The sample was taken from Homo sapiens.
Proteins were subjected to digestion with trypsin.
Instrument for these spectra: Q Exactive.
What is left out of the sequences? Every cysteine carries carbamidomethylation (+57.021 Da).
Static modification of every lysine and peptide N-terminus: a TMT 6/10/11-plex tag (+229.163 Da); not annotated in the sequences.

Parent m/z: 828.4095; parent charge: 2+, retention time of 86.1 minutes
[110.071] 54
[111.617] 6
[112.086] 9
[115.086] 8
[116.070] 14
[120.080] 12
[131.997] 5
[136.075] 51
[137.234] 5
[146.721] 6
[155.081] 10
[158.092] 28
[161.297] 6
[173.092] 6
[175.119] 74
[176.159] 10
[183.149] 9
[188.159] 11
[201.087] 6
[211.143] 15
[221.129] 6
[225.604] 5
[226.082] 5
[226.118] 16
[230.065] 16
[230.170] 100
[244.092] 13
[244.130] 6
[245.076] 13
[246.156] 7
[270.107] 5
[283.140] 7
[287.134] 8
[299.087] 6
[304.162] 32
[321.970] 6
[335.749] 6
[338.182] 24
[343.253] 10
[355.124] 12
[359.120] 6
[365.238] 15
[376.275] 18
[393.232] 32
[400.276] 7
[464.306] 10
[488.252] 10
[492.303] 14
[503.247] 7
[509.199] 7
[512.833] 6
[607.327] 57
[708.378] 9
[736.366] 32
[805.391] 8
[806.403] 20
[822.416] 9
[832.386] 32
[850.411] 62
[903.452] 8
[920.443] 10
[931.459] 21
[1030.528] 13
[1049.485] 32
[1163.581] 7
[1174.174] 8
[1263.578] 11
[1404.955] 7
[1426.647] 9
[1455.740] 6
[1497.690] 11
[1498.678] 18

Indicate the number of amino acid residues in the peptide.
The peptide is 11 residues long.

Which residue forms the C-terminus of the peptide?
It is arginine (R).

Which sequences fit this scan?
YVDENPLYEER [confident]

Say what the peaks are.
whole tag 230.170, y1 175.119, b5 850.411, b3 607.327, imm(Y) 136.075, b4 736.366, y8 1049.485, b1 393.232, y2 304.162, y1-NH3 158.092, y6 806.403, a1 365.238, int PL 211.143, b2 492.303, int EN 244.092, int DE 245.076, y10 1263.578, int NPLY 488.252, a2 464.306, y7 920.443, imm(R-NH3) 112.086, int PL-CO 183.149, a4 708.378, a5 822.416, y2-NH3 287.134, int PLYE 503.247, int DEN 359.120, int EN-H2O 226.082

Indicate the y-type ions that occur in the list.
y1, y2, y6, y7, y8 and y10.

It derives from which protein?
Zinc finger protein 318 (ZNF318, Q5VUA4), residues 1167 to 1177.

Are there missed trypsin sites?
No site was missed.

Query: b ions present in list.
b1, b2, b3, b4 and b5.